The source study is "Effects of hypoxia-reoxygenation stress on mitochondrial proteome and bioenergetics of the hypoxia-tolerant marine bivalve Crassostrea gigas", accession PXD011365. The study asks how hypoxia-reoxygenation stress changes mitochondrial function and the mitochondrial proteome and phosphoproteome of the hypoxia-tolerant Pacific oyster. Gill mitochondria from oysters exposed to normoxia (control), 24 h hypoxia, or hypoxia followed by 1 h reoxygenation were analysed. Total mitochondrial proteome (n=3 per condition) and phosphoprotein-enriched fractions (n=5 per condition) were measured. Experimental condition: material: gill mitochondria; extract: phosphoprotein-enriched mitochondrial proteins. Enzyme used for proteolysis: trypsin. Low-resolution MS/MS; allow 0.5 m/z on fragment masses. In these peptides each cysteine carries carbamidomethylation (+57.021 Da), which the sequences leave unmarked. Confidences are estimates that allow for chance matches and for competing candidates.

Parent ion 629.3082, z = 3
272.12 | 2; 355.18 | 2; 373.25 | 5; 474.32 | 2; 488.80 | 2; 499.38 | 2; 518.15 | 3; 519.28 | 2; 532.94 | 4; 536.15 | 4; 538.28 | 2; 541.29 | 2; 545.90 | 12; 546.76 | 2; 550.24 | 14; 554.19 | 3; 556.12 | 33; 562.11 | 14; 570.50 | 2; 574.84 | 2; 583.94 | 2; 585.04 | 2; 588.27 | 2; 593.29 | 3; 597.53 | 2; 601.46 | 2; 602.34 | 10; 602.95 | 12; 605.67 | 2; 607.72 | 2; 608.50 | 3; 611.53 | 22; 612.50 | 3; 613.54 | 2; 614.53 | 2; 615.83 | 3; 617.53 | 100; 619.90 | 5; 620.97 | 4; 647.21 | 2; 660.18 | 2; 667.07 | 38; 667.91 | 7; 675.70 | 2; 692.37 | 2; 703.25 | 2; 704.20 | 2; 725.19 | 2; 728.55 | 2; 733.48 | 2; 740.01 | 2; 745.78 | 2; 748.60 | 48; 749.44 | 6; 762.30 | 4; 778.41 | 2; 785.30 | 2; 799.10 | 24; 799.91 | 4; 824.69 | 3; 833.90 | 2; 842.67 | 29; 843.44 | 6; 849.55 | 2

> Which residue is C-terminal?
R, arginine.

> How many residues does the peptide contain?
It has 16 residues.

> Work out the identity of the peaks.
y4 at 499.38 | y9 2+ at 545.90 | y10 2+ at 602.34 | y11 2+ at 667.07 | y12 2+ at 748.60 | y13 2+ at 799.10 | y14 2+ at 842.67 | y14 3+ at 562.11 | b5 at 554.19 | y14-H2O 3+ at 556.12 | b5-H2O at 536.15

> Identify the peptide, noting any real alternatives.
  DSSTYELNFMQAKPVR [99%]

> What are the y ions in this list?
y4, y9, y10, y11, y12, y13 and y14.

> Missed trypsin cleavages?
Zero.

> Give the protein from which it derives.
Dolichyl-diphosphooligosaccharide--protein glycosyltransferase subunit 2 (CGI_10009177, K1QHM2), residues 355 to 370; number of other genes with the same peptide: 6.